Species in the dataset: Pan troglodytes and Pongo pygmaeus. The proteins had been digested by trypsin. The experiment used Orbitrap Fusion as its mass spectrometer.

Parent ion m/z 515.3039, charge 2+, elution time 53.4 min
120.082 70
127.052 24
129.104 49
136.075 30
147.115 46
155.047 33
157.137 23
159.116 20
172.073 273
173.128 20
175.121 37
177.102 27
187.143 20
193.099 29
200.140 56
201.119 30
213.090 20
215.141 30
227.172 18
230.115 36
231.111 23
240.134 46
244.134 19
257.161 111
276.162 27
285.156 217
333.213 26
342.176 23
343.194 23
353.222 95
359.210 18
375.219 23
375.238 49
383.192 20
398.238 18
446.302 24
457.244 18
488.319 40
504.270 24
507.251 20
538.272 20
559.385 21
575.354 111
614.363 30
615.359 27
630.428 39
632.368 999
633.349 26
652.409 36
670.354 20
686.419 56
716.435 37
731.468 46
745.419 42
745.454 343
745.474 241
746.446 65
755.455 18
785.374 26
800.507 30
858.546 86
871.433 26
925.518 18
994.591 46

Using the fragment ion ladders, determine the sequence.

Neutral precursor mass: 1028.593 Da, from m/z 515.3039 at charge 2+.

Series: y; read from: C-terminus; start: water plus a proton (19.018):
y1 175.121: +156.103 = R
y2 276.162: +101.041 = T
y3 375.238: +99.076 = V
y4 488.319: +113.081 = L/I
y5 575.354: +87.035 = S
y6 632.368: +57.014 = G
y7 745.454: +113.086 = L/I
y8 858.546: +113.092 = L/I
End of the y ladder to MH+: 171.05 = a mass that would fit G + N

b series, N-terminal end first, starting from the mass of a proton (1.007):
b2 172.073: +171.066 = a mass that would fit G + N
b3 285.156: +113.083 = L/I
b4 398.238: +113.082 = L/I

These steps get as far as [gap 171.066]LLGSLVTR, leaving the gaps open. Mass does not tell L from I, so L stands for either.

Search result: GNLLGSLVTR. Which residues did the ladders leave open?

171.066: GN, 171.064 by calculation
Total: 1028.598 Da calculated, 1028.593 Da from the precursor.

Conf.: secure
Fragment matches: y6 (632.37) | y7 (745.45) | b2 (172.07) | b3 (285.16) | y5 (575.35) | a3 (257.16) | y8 (858.55) | y3 (375.24) | y4 (488.32) | y1 (175.12) | b2-NH3 (155.05) | y6-H2O (614.36) | y2 (276.16) | b4 (398.24)